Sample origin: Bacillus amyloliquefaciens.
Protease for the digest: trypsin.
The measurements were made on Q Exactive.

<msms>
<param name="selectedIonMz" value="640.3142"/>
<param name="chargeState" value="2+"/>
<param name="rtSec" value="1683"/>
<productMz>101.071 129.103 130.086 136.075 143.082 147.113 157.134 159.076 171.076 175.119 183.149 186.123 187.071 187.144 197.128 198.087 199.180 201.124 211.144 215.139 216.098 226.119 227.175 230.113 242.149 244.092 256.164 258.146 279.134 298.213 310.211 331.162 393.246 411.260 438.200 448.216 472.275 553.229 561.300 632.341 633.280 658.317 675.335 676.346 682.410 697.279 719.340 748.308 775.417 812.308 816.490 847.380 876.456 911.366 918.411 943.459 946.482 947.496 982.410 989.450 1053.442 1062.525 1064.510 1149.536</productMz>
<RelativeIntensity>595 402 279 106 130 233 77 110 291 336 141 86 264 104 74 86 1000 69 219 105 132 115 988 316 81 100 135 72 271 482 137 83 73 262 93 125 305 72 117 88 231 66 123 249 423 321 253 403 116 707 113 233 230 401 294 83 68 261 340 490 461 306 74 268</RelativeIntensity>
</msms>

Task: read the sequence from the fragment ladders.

Precursor record: m/z 640.3142 | charge 2+ | neutral mass 1278.614 Da.

y fragments, read from the C-terminus, starting with one water and one proton (19.018):
y1 147.113: +128.095 = K
y? 438.200: +291.087 = a mass that would fit C(+57.02) + M
y? 553.229: +115.029 = D
y? 697.279: +144.050 = a mass that would fit G + S
y? 812.308: +115.029 = D
y? 911.366: +99.058 = V
y? 982.410: +71.044 = A
y? 1053.442: +71.032 = A
MH+ - last y ion: 226.18 = a gap consistent with L/I + L/I

Here is the b series, read from the N-terminus and starting from a proton (1.007):
b2 227.175: +226.168 = a gap consistent with L/I + L/I
b3 298.213: +71.038 = A
b? 989.450: +691.237 = residues not identified by this step
(MH+ - H2O) less the final b ion: 272.16 = residues not identified by this step

The complement of y 438.200 lies 147.02 from b 989.450: M(+15.99)
The complement of y 147.113 lies 144.07 from b 989.450: a mass that would fit G + S

What the steps support is <226.168>AAVD<144.050>DM[Oxidation]<144.07>K; they leave the rest open.

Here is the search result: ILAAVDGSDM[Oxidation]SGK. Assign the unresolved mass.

- IL: calculated 226.168, observed 226.168
- GS: calculated 144.053, observed 144.050
- SG: calculated 144.053, observed 144.07
Whole peptide: calculated 1278.613 Da, measured 1278.614.

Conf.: 0.99
Fragment annotation: y1 147.113, y4 438.200, y5 553.229, y7 697.279, y8 812.308, y9 911.366, y10 982.410, y11 1053.442, b2 227.175, b3 298.213, b10 989.450, y1-18 129.103, y1-17 130.086, y2-18 186.123, y7-64 633.280, y8-64 748.308, y9-64 847.380, y10-64 918.411, a2 199.180, internal AAV 242.149, internal LAA 256.164